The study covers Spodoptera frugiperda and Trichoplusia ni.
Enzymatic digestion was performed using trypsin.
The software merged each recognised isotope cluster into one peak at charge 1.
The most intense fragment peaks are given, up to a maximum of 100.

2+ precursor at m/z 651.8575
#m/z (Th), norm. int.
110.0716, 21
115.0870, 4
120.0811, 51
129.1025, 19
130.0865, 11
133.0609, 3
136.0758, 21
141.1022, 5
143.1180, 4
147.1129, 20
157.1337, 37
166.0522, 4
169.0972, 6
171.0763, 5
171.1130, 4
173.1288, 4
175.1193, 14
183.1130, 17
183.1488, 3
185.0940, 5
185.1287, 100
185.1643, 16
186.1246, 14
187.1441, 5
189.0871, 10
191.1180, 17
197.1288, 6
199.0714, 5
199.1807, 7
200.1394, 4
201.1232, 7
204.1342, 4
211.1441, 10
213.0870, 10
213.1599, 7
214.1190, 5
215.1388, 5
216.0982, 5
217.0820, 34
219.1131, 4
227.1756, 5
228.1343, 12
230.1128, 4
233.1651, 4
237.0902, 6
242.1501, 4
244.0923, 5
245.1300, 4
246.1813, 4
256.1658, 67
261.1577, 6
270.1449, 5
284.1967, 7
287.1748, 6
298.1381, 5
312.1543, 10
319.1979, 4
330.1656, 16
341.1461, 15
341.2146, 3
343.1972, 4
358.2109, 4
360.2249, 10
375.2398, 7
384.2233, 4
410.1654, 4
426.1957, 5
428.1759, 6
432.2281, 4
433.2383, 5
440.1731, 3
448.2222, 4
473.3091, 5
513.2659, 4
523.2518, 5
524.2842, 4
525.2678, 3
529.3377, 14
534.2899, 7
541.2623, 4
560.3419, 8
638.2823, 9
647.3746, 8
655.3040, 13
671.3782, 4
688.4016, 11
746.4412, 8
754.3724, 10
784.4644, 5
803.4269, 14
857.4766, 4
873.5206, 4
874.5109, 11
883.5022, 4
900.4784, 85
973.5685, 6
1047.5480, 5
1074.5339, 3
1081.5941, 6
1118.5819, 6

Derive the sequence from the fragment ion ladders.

The precursor, m/z 651.8575 with charge state 2+, has neutral mass 1301.700 Da.

The y ladder begins at 19.018 (water plus a proton) and is read from the C-terminus:
y1 147.1129: +128.0951 = K
y2 246.1813: +99.0684 = V
y3 360.2249: +114.0436 = N
y4 473.3091: +113.0842 = L/I
y5 560.3419: +87.0328 = S
y6 688.4016: +128.0597 = Q
y7 803.4269: +115.0253 = D
y8 900.4784: +97.0515 = P
y9 1047.5480: +147.0696 = F
y10 1118.5819: +71.0339 = A
The gap from the last y ion to the whole peptide (MH+) is 184.13, which corresponds to possibly A + L/I (order not shown)

b ladder (N-terminus first), start = proton (1.007):
b2 185.1287: +184.1214 = possibly A + L/I (order not shown)
b3 256.1658: +71.0371 = A

The steps fix (184.1214 Da)AFPDQSLNVK, where a mass stands for residues that they leave open. L is written for L/I.

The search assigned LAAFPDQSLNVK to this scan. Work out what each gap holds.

184.1214 = LA (calculated 184.121)
The peptide's calculated mass is 1301.698 Da.

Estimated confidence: 0.99
Marked peaks: 147.11 is y1 | 246.18 is y2 | 360.22 is y3 | 473.31 is y4 | 560.34 is y5 | 688.40 is y6 | 803.43 is y7 | 900.48 is y8 | 1047.55 is y9 | 1118.58 is y10 | 185.13 is b2 | 256.17 is b3 | 129.10 is y1-H2O | 130.09 is y1-NH3 | 343.20 is y3-NH3 | 671.38 is y6-NH3 | 157.13 is a2 | 173.13 is internal-SL-CO | 183.11 is internal-SL-H2O | 185.09 is internal-PD-CO | 186.12 is internal-NV-CO | 191.12 is internal-AF-CO | 200.14 is internal-LN-CO | 201.12 is internal-SL | 213.09 is internal-PD | 214.12 is internal-NV | 216.10 is internal-QS | 219.11 is internal-AF | 228.13 is internal-LN | 244.09 is internal-DQ | 245.13 is internal-FP | 341.15 is internal-PDQ | 428.18 is internal-PDQS | 541.26 is internal-PDQSL | 655.30 is internal-PDQSLN | 120.08 is imm. F